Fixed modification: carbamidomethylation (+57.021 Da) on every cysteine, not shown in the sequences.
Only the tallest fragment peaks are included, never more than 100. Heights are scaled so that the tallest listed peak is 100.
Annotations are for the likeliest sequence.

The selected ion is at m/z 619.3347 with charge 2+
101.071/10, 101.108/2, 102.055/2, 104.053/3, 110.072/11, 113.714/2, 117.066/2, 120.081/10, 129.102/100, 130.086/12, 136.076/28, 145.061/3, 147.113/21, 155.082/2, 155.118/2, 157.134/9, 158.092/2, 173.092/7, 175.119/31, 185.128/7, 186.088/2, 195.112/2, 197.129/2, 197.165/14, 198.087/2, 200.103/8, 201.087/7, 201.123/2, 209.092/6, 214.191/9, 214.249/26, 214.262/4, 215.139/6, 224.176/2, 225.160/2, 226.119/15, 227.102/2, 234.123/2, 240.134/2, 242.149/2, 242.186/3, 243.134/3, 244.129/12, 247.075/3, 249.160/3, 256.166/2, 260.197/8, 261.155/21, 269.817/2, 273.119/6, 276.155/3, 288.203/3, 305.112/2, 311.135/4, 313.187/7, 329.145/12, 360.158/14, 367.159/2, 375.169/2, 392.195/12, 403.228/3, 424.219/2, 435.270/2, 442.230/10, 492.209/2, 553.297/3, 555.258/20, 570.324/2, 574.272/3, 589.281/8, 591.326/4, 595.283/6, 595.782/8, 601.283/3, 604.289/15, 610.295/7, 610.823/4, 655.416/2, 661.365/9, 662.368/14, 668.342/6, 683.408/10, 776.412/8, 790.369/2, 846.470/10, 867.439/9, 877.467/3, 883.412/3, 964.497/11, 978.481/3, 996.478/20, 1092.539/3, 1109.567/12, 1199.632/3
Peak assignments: 147.113 is y1; 261.155 is y2; 392.195 is y3; 555.258 is y4; 668.342 is y5; 867.439 is y7; 996.478 is y8; 1109.567 is y9; 242.186 is b2; 570.324 is b5; 683.408 is b6; 846.470 is b7; 129.102 is y1-18; 130.086 is y1-17; 244.129 is y2-17; 375.169 is y3-17; 1092.539 is y9-17; 224.176 is b2-18; 225.160 is b2-17; 553.297 is b5-17; 101.108 is a1; 214.191 is a2; 655.416 is a6; 610.823 is parent-17^2; 311.135 is int(EAQ-18); 313.187 is int(AQI); 329.145 is int(EAQ); 442.230 is int(IEAQ); 101.071 is immonium Q; 102.055 is immonium E; 104.053 is immonium M; 136.076 is immonium Y
Proposed sequence: KIEAQIYMNK
ID confidence: 99%
PTMs: none; Mass error: +1.0 ppm; Matched intensity: 51%; Bond coverage: 8 of 9; Order not shown by the fragments: A4-Q5

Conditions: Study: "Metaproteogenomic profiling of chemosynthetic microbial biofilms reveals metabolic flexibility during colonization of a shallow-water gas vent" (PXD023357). Experimental condition: organism: microbial mat metagenome (Epsilon- and Gammaproteobacteria); material: filamentous microbial biofilm; setting: shallow-water marine gas vent, about 3 m depth; extract: total protein, Laemmli buffer and urea, in-gel trypsin digest; method: label-free nanoLC-MS/MS, C18, Q Exactive HF, data-dependent acquisition. Protein digestion was performed with trypsin.